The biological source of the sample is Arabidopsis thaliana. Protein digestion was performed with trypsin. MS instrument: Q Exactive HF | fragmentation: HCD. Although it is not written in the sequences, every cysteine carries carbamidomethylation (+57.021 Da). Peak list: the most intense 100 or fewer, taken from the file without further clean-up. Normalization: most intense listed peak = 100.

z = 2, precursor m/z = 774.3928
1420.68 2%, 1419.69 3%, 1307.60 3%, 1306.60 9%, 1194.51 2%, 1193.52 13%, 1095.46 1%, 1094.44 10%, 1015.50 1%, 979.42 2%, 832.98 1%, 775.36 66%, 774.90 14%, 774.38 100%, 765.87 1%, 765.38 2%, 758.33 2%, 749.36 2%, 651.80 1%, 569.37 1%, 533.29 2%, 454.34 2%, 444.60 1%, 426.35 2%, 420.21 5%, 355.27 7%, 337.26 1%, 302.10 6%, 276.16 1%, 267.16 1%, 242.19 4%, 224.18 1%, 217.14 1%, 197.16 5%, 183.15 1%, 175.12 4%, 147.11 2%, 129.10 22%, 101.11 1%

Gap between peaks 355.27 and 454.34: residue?
The peaks are 99.07 apart, matching valine (V) with residue mass 99.07.

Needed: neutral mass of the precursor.
Take the m/z, subtract 1.00728, multiply what remains by 2, and you get 1546.771 Da.

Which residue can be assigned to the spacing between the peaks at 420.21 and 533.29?
It works out to 113.08, which fits leucine or isoleucine (L/I) (residue mass 113.08).

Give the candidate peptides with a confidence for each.
KLIVDDDSEIGSEK
Confidence in the match: confident, 99%

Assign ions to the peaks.
101.11 a1 | 129.10 y1-H2O | 147.11 y1 | 224.18 b2-H2O | 242.19 b2 | 276.16 y2 | 337.26 b3-H2O | 355.27 b3 | 420.21 y4 | 426.35 a4 | 454.34 b4 | 533.29 y5 | 569.37 b5 | 749.36 y7 | 979.42 y9 | 1015.50 b9 | 1094.44 y10 | 1193.52 y11 | 1306.60 y12 | 1307.60 y12 13C | 1419.69 y13

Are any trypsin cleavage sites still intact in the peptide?
The sequence shows 1: after K1.